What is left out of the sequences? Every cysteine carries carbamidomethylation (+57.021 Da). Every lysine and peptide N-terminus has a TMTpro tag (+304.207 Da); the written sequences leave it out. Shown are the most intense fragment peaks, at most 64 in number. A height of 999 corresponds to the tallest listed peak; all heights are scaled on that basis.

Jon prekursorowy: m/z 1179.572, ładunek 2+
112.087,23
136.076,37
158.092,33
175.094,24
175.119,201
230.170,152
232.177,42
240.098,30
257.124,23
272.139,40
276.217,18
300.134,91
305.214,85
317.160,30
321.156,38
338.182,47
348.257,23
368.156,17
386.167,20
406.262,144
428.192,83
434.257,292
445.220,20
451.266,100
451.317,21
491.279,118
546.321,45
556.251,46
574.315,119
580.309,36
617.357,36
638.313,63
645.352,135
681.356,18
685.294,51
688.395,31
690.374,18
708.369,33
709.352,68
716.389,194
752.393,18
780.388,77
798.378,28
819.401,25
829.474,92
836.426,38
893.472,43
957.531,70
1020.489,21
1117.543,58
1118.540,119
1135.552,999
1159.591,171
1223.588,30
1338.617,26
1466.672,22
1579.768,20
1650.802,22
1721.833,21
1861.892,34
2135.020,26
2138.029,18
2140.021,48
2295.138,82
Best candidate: EGM[Oxidation]AALQSDPW[Oxidation]QQELYR
ID confidence: 60%
Other candidates: EGM[Oxidation]AALQSDP[Oxidation]WQQELYR 15%
Observed mass: 2357.129 Da
Ions assigned for the first candidate:
112.087,23 imm. R-NH3
136.076,37 imm. Y
158.092,33 y1-NH3
175.094,24 ?
175.119,201 y1
230.170,152 ?
232.177,42 ?
240.098,30 ?
257.124,23 internal QQ
272.139,40 internal PW[Oxidation]-CO
276.217,18 ?
300.134,91 internal PW[Oxidation]
305.214,85 cleaved tag
317.160,30 ?
321.156,38 y2-NH3
338.182,47 y2
348.257,23 ?
368.156,17 internal QQE-H2O
386.167,20 internal QQE
406.262,144 a1
428.192,83 internal PW[Oxidation]Q
434.257,292 b1
445.220,20 ?
451.266,100 y3
451.317,21 ?
491.279,118 b2
546.321,45 ?
556.251,46 internal PW[Oxidation]QQ
574.315,119 b3-CH4SO
580.309,36 y4
617.357,36 ?
638.313,63 b3
645.352,135 b4-CH4SO
681.356,18 a4
685.294,51 internal PW[Oxidation]QQE
688.395,31 ?
690.374,18 ?
708.369,33 y5
709.352,68 b4
716.389,194 b5-CH4SO
752.393,18 a5
780.388,77 b5
798.378,28 internal PW[Oxidation]QQEL
819.401,25 y6-NH3
829.474,92 b6-CH4SO
836.426,38 y6
893.472,43 b6
957.531,70 b7-CH4SO
1020.489,21 y7-H2O
1117.543,58 y8-H2O
1118.540,119 ?
1135.552,999 y8
1159.591,171 b9-CH4SO
1223.588,30 b9
1338.617,26 ?
1466.672,22 ?
1579.768,20 ?
1650.802,22 ?
1721.833,21 ?
1861.892,34 ?
2135.020,26 ?
2138.029,18 ?
2140.021,48 ?
2295.138,82 ?

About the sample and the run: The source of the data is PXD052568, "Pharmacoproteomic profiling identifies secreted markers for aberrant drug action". This sample is of Homo sapiens origin. Secretome or cell samples prepared by SP3 with trypsin/LysC digestion, TMT or TMTpro labelling, and high-pH reversed-phase fractionation. Nano-LC C18 (50 cm) separation, data-dependent HCD on Q Exactive or Orbitrap Fusion Lumos. Recorded for this sample: strain: HepaRG. Digested with trypsin.